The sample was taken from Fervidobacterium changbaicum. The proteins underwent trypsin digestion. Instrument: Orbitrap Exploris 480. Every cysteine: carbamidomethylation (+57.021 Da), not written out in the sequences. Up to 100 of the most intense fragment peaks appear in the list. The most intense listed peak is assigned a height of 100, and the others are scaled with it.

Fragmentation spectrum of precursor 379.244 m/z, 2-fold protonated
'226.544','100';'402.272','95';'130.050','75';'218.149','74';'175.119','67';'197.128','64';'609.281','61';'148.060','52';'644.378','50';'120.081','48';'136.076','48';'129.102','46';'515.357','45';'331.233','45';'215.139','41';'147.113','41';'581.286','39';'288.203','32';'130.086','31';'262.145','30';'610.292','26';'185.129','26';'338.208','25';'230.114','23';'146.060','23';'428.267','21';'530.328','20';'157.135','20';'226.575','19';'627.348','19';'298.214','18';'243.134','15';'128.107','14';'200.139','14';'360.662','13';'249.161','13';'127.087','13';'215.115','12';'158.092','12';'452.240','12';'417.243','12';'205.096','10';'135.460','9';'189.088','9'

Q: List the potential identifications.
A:
#1 ELIALAK (very high)

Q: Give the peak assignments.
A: 402.27 is y4, 218.15 is y2, 129.10 is y1-H2O, 515.36 is y5, 331.23 is y3, 215.14 is a2, 147.11 is y1, 130.09 is y1-NH3, 338.21 is b3-H2O, 298.21 is int(LIA), 243.13 is b2, 200.14 is y2-H2O

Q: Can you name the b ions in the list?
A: b2.

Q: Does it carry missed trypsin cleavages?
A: No missed cleavages.